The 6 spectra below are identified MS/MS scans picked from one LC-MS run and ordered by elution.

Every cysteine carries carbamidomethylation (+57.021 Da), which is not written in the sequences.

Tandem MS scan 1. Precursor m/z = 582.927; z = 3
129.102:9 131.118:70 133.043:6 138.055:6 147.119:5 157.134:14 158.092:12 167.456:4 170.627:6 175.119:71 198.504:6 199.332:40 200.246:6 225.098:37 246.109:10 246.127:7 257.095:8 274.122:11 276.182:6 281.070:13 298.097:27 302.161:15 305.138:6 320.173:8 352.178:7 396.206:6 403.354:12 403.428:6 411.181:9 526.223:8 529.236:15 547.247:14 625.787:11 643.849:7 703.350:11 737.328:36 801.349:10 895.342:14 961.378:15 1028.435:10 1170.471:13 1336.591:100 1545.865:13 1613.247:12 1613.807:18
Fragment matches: y1+ +R = 175.12, y4+ +ENE = 547.25, y5+ +R = 703.35, y5++ = 352.18, y11+ = 1336.59, y12++ +H = 737.33, b2+ +LC = 274.12, b3+ +H = 411.18, y1-NH3+ = 158.09, y4-H2O+ = 529.24, y6-NH3+ = 801.35, y7-NH3+ = 961.38, a2+ = 246.13, int. HS = 225.10, int. SSA = 246.11, int. CH = 298.10, C(cam) immonium = 133.04
Best candidate: LCHSSAICDRENER
Chance of being right: 0.90
Precursor neutral mass: 1745.759 Da

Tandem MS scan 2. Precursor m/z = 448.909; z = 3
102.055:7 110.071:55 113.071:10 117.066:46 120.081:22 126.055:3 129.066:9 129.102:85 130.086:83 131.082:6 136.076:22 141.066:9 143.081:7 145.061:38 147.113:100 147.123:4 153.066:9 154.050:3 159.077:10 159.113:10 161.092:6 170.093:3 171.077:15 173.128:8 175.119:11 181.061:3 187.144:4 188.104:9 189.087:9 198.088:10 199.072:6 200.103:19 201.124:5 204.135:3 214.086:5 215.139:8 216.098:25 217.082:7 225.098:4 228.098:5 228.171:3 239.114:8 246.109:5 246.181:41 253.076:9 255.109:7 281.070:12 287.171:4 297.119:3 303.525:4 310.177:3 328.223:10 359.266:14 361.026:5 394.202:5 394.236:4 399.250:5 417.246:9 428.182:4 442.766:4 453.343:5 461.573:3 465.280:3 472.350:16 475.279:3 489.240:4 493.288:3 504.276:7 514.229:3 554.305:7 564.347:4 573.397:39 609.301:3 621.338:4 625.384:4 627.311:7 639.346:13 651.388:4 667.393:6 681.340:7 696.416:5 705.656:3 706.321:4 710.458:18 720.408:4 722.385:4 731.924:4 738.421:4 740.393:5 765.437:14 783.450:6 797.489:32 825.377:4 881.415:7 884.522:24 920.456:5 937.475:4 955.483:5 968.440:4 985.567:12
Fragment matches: y1+ +K = 147.11, y2+ +V = 246.18, y3+ +L = 359.27, y4+ +L = 472.35, y5+ +T = 573.40, y6+ +H = 710.46, y7+ +S = 797.49, y7++ = 399.25, y8+ +S = 884.52, y8++ = 442.77, y9+ +T = 985.57, y9++ = 493.29, b2+ +SG = 145.06, b3+ +T = 246.11, y1-H2O+ = 129.10, y1-NH3+ = 130.09, y2-H2O+ = 228.17, b3-H2O+ = 228.10, b9-H2O++ = 428.18, b10-H2O+ = 968.44, a2+ = 117.07, int. GT-CO = 131.08, int. GT-H2O = 141.07, int. GT = 159.08, int. TS-CO = 161.09, int. TS-H2O = 171.08, int. TL-CO = 187.14, int. TN-CO = 188.10, int. TS = 189.09, int. TN-H2O = 198.09, int. TL = 215.14, int. TN = 216.10, int. SH = 225.10, int. HT = 239.11, int. TLL = 328.22, int. HTLL = 465.28, H immonium = 110.07
Best candidate: SGTNTSSHTLLVK
Chance of being right: 0.99
Precursor neutral mass: 1343.705 Da

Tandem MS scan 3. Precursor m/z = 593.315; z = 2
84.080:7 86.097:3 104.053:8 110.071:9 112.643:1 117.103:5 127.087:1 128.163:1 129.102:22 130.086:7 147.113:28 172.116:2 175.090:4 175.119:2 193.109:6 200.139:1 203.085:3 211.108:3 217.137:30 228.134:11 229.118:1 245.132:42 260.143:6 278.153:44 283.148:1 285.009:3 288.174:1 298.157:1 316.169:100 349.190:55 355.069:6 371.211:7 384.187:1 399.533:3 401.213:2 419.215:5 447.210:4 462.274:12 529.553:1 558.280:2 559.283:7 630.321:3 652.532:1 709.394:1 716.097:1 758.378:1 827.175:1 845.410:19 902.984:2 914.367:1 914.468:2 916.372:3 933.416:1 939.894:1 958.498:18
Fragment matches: y1+ +R = 175.12, y3+ +PE = 401.21, y5+ +GT = 559.28, y6+ +A = 630.32, y7+ +Q = 758.38, y8+ +S = 845.41, y9+ +I = 958.50, b2+ +VQ = 228.13, y3-NH3+ = 384.19, b2-NH3+ = 211.11, a2+ = 200.14, L/I immonium = 86.10
Best candidate: VQISQAGTPER
Chance of being right: 0.90
Precursor neutral mass: 1184.615 Da

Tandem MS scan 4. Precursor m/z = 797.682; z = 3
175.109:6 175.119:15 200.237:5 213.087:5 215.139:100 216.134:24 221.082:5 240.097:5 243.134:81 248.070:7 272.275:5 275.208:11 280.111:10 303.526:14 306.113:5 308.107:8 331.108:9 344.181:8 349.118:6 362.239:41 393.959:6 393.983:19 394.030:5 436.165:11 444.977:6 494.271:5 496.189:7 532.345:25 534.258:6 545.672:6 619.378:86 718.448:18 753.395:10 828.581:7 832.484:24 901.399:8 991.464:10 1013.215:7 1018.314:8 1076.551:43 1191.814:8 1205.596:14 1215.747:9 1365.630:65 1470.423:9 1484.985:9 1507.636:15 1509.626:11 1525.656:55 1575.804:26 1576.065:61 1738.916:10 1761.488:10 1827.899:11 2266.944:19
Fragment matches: y2+ +KK = 275.21, y3+ +S = 362.24, y5+ +GI = 532.35, y6+ +S = 619.38, y7+ +V = 718.45, y8+ +N = 832.48, y10+ +DE = 1076.55, y11+ +E = 1205.60, y12+ +C = 1365.63, y13+ +C = 1525.66, b2+ +IE = 243.13, b3+ +T = 344.18, a2+ = 215.14, int. SK = 216.13, int. SC = 248.07, int. CF-CO = 280.11, int. CF = 308.11, int. TSC-H2O = 331.11, int. TSC = 349.12, int. CFQ = 436.17, int. TSCF = 496.19
Best candidate: IETSCFQCCEDENVSGISKK
Chance of being right: 0.99
Precursor neutral mass: 2390.024 Da

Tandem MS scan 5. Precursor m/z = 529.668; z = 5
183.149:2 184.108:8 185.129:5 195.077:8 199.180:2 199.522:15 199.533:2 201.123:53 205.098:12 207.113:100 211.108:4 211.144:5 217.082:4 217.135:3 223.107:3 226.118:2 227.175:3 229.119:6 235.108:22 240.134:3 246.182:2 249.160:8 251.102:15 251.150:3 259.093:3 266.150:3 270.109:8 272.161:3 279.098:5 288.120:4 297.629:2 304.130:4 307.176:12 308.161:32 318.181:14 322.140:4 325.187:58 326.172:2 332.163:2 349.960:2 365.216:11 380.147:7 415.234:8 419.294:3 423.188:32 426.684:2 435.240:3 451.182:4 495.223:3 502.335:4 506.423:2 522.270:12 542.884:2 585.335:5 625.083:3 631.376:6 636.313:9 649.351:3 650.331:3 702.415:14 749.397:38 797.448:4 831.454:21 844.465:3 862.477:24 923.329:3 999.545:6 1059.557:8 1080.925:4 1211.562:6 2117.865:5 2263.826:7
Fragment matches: y3+ +CKK = 435.24, y4+ +S = 522.27, y5+ +N = 636.31, y6+ +L = 749.40, y7+ +L = 862.48, y8+ +H = 999.55, b2+ +AY = 235.11, b3+ +S = 322.14, y7-H2O+ = 844.47, b3-H2O+ = 304.13, a2+ = 207.11, int. ATD-H2O = 270.11, int. SLA = 272.16, int. ATD = 288.12, int. TDY = 380.15, int. ATDY = 451.18
Best candidate: AYSLATDYLKDEQFHLLNSCKK
Chance of being right: 0.90
Precursor neutral mass: 2643.304 Da
Likely interfering peptide: DLEAETLLR/2 at m/z 530.29, with b2+ = 229.12, y4+ = 502.34, y5+ = 631.38, y6+ = 702.42, y7+ = 831.45

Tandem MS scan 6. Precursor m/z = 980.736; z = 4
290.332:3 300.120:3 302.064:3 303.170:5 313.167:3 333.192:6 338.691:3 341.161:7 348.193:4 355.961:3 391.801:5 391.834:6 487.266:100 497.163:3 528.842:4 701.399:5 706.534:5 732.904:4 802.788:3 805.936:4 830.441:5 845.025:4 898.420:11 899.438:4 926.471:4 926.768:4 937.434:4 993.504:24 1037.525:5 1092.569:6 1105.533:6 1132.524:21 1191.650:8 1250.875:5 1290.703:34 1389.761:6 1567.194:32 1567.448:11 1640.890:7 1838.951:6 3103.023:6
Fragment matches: y2+ +WK = 333.19, y4+ +PG = 487.27, y6+ +TL = 701.40, y7+ +E = 830.44, y8+ +Y = 993.50, y9+ +V = 1092.57, y10+ +V = 1191.65, y11+ +V = 1290.70, y12+ +V = 1389.76, y14+ +NH = 1640.89, b3+ +AYI = 348.19, b10+ = 1132.52, int. PSD = 300.12, int. PGW = 341.16
Best candidate: AYIDPETGRELDSFPSDSSVLNHVVVVYETLPGWK
Chance of being right: 0.90
Precursor neutral mass: 3918.915 Da

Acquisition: organism=Schistosoma mansoni. Sample conditions: material: esophageal fragment; time: adult, 45 days after mouse infection. Peptides were generated by digestion with trypsin.